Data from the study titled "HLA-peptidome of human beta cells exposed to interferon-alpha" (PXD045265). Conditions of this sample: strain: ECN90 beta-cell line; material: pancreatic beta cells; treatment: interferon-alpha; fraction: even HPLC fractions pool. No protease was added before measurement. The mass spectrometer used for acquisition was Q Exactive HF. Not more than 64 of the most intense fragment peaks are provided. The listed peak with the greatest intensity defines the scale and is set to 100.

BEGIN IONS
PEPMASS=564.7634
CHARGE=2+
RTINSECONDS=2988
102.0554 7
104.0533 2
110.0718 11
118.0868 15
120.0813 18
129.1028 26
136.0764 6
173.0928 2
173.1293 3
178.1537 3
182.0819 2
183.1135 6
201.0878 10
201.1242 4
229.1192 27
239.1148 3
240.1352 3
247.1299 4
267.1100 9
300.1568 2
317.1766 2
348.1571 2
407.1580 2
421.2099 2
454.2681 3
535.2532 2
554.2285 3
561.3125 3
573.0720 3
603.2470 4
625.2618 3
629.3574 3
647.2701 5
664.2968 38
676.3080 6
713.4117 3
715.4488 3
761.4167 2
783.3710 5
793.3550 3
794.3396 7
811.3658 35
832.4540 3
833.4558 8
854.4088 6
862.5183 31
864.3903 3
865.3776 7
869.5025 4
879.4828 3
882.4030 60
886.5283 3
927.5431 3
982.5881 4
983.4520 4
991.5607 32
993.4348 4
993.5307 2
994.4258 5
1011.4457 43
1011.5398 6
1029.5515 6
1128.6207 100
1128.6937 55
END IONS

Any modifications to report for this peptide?
No, nothing to report.

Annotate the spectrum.
118.0868 = y1 +V, 247.1299 = y2 +E, 421.2099 = b3 +KEY, 535.2532 = b4 +N, 664.2968 = b5 +E, 811.3658 = b6 +F, 882.4030 = b7 +A, 1011.4457 = b8 +E, 229.1192 = y2-H2O, 300.1568 = y3-H2O, 240.1352 = b2-H2O, 647.2701 = b5-NH3, 793.3550 = b6-H2O, 794.3396 = b6-NH3, 864.3903 = b7-H2O, 865.3776 = b7-NH3, 993.4348 = b8-H2O, 994.4258 = b8-NH3, 783.3710 = a6, 854.4088 = a7, 983.4520 = a8, 173.0928 = int. AE-CO, 201.0878 = int. AE, 348.1571 = int. EFA, 407.1580 = int. EYN, 554.2285 = int. YNEF, 102.0554 = imm E, 120.0813 = imm F, 136.0764 = imm Y

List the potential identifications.
1) KEYNEFAEV (confidence 99%)

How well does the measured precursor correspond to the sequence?
Error in ppm: -1.1 (calculated m/z 564.7640).

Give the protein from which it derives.
Importin-7 (IPO7, O95373), residues 283 to 291.